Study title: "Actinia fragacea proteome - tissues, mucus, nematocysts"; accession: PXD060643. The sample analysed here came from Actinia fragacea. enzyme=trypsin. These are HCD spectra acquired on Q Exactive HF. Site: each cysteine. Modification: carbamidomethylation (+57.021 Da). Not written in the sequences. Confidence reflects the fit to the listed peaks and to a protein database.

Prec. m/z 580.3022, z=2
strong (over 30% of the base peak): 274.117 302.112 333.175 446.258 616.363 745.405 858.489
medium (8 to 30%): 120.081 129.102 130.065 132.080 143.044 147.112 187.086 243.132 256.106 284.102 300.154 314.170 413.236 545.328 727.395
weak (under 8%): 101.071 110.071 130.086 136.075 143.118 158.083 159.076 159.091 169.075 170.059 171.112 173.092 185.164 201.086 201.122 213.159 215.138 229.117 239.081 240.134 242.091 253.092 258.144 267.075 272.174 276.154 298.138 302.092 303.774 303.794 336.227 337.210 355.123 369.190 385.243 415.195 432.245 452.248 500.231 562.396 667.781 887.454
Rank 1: DWIEAVLGEK
Confidence: 0.99
Mods: none
Theoretical neutral mass: 1158.5921 Da
Error: -1.9 ppm
Backbone bonds with an ion: 8 of 9
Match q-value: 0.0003
Peptide ends: one end was not made by the enzyme
Stretches of unproven order: D1-W2
Peaks accounted for:
| m/z | ion |
|---|---|
| 129.102 | y1-H2O |
| 130.086 | y1-NH3 |
| 143.118 | internal AV-CO |
| 147.112 | y1 |
| 159.091 | imm. W |
| 171.112 | internal AV |
| 173.092 | internal EA-CO |
| 185.164 | internal VL-CO |
| 201.086 | internal EA |
| 213.159 | internal VL |
| 215.138 | internal IE-CO |
| 243.132 | internal IE |
| 258.144 | y2-H2O |
| 274.117 | a2 |
| 276.154 | y2 |
| 284.102 | b2-H2O |
| 300.154 | internal EAV |
| 302.112 | b2 |
| 314.170 | internal IEA |
| 333.175 | y3 |
| 413.236 | internal IEAV |
| 415.195 | b3 |
| 446.258 | y4 |
| 545.328 | y5 |
| 616.363 | y6 |
| 727.395 | y7-H2O |
| 745.405 | y7 |
| 858.489 | y8 |